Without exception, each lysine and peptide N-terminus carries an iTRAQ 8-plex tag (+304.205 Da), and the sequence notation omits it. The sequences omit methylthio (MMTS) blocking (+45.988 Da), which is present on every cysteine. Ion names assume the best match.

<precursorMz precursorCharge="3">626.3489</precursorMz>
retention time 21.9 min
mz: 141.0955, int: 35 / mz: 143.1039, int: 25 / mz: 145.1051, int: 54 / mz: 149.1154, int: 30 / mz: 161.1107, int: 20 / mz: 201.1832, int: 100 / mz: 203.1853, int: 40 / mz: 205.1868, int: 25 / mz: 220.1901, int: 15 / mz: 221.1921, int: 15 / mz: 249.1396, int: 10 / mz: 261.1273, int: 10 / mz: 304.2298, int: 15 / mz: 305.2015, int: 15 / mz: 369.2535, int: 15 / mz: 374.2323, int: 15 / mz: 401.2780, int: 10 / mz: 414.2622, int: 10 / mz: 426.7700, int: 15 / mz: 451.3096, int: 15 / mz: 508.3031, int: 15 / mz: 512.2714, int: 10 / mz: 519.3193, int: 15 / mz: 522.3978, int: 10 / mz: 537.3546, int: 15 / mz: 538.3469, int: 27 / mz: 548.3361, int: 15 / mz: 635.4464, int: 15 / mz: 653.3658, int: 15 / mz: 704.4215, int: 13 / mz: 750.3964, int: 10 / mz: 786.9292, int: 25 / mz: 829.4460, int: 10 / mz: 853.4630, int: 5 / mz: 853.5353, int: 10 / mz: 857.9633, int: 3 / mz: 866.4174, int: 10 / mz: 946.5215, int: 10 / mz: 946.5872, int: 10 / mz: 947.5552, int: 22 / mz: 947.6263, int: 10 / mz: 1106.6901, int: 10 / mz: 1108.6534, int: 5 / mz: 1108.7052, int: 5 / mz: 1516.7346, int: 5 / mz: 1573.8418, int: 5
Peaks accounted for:
451.3096  y1 +K
538.3469  y2 +S
653.3658  y3 +D
369.2535  b1++ +K
426.7700  b2++ +D
Proposed peptide: KDEENDSK
Conf.: strong, 90%
Mods: only the fixed ones
Chemical formula: C58[13C]21H133N20[15N]3O28
Calculated monoisotopic mass: 1876.0306 Da
Precursor mass error: -3.0 ppm
Observed mass: 1876.025 Da

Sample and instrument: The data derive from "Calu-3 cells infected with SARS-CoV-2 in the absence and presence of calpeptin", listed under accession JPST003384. Organism(s): Homo sapiens. Sample conditions: strain: Calu-3; material: cells. Digestion was done with trypsin. Recorded on TripleTOF 5600.